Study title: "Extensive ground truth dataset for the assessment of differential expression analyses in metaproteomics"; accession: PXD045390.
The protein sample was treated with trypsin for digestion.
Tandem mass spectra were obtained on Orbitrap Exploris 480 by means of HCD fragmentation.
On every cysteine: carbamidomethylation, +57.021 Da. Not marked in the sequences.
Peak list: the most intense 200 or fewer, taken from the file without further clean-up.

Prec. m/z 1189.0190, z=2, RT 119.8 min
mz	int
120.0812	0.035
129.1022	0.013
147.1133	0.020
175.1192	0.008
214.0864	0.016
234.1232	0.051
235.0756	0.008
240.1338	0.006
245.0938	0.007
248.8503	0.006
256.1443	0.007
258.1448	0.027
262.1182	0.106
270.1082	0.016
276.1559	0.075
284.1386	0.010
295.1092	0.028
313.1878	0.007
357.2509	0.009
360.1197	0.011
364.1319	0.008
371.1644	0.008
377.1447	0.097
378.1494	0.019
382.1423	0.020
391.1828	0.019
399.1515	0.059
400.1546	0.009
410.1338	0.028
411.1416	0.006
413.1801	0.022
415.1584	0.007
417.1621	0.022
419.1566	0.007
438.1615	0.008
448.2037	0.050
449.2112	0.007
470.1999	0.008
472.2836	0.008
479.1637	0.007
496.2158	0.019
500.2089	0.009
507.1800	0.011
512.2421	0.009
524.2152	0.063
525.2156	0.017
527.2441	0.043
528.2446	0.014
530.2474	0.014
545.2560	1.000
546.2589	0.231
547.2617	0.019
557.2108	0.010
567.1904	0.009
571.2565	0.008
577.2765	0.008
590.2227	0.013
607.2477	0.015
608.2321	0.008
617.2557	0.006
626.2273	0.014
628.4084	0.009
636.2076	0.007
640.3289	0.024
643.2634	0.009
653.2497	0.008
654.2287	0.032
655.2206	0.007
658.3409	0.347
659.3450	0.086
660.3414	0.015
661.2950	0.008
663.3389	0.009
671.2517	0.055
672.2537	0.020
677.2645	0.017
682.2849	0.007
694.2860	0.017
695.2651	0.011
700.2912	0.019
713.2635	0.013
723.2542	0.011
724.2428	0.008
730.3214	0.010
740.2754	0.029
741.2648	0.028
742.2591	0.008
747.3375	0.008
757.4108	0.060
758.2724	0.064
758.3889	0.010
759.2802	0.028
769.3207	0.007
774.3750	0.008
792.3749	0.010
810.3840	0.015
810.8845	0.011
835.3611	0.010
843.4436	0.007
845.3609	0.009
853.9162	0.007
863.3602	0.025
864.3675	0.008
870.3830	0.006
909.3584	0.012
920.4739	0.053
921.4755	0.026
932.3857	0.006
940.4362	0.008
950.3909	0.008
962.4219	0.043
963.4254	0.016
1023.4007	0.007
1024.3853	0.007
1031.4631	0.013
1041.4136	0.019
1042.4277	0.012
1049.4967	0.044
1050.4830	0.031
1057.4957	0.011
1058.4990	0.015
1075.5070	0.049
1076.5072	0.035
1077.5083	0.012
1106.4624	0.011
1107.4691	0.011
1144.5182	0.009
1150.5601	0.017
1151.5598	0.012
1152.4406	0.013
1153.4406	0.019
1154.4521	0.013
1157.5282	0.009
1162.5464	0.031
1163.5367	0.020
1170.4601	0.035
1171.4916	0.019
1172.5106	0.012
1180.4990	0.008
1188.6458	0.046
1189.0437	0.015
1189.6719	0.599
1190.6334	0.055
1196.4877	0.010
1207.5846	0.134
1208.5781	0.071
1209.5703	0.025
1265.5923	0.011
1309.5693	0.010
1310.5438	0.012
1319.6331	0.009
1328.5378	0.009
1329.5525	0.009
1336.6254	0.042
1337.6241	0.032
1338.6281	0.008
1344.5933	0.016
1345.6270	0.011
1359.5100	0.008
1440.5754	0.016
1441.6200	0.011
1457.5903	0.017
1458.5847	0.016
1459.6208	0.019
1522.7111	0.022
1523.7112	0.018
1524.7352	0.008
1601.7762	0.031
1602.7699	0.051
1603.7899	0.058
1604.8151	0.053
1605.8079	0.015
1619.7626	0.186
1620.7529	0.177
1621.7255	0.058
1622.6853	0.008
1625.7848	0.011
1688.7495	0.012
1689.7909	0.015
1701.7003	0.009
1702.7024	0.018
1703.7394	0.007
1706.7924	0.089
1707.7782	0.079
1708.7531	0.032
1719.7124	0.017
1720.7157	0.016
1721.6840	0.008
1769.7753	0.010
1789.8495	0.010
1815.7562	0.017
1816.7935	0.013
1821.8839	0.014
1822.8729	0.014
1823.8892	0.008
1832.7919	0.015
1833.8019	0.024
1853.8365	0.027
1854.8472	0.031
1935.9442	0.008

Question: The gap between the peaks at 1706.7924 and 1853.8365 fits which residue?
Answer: Delta = 147.0441; match: methionine (M) with oxidation (residue mass 147.0354).

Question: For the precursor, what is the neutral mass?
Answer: With 1.00728 as the proton mass, (m/z − 1.00728) × 2 = 2376.023 Da.

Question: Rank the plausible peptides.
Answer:
* NFDFM(ox)SPWEGTEYVLPGDEK (confident)

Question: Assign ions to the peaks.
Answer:
147.1133 → y1
276.1559 → y2
391.1828 → y3
448.2037 → y4
545.2560 → y5
658.3409 → y6
757.4108 → y7
920.4739 → y8
1150.5601 → y10
1207.5846 → y11
1336.6254 → y12
1522.7111 → y13
1619.7626 → y14
810.3840 → y14^2
1706.7924 → y15
1853.8365 → y16
262.1182 → b2
377.1447 → b3
524.2152 → b4
671.2517 → b5
758.2724 → b6
1041.4136 → b8
1170.4601 → b9
1328.5378 → b11
1719.7124 → b14
1832.7919 → b15
129.1022 → y1-H2O
258.1448 → y2-H2O
527.2441 → y5-H2O
640.3289 → y6-H2O
245.0938 → b2-NH3
360.1197 → b3-NH3
507.1800 → b4-NH3
607.2477 → b5-CH4SO
654.2287 → b5-NH3
694.2860 → b6-CH4SO
740.2754 → b6-H2O
741.2648 → b6-NH3
1023.4007 → b8-H2O
1024.3853 → b8-NH3
1106.4624 → b9-CH4SO
1152.4406 → b9-H2O
1153.4406 → b9-NH3
1701.7003 → b14-H2O
1815.7562 → b15-NH3
234.1232 → a2
496.2158 → a4
1180.4990 → precursor-NH3^2
235.0756 → int. M(ox)S
256.1443 → int. PW-CO
270.1082 → int. PGD
284.1386 → int. PW
295.1092 → int. FM(ox)
364.1319 → int. FM(ox)S-H2O
382.1423 → int. FM(ox)S
399.1515 → int. PGDE
413.1801 → int. PWE
417.1621 → int. EGTE
557.2108 → int. FDFM(ox)
700.2912 → int. PWEGTE
120.0812 → imm(F)
378.1494 → b3 iso1
400.1546 → int. PGDE iso1
449.2112 → y4 iso1
525.2156 → b4 iso1
528.2446 → y5-H2O iso1
546.2589 → y5 iso1
547.2617 → y5 iso2
659.3450 → y6 iso1
672.2537 → b5 iso1
759.2802 → b6 iso1
810.8845 → y14^2 iso1
921.4755 → y8 iso1
1107.4691 → b9-CH4SO iso1
1151.5598 → y10 iso1
1154.4521 → b9-NH3 iso1
1208.5781 → y11 iso1
1329.5525 → b11 iso1
1337.6241 → y12 iso1
1338.6281 → y12 iso2
1523.7112 → y13 iso1
1620.7529 → y14 iso1
1720.7157 → b14 iso1
1833.8019 → b15 iso1
1854.8472 → y16 iso1

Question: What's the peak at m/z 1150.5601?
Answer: m/z 1150.5601 is y10: the last 10 residues (TEYVLPGDEK), charge 1+.

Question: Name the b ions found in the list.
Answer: b2, b3, b4, b5, b6, b8, b9, b11, b14 and b15.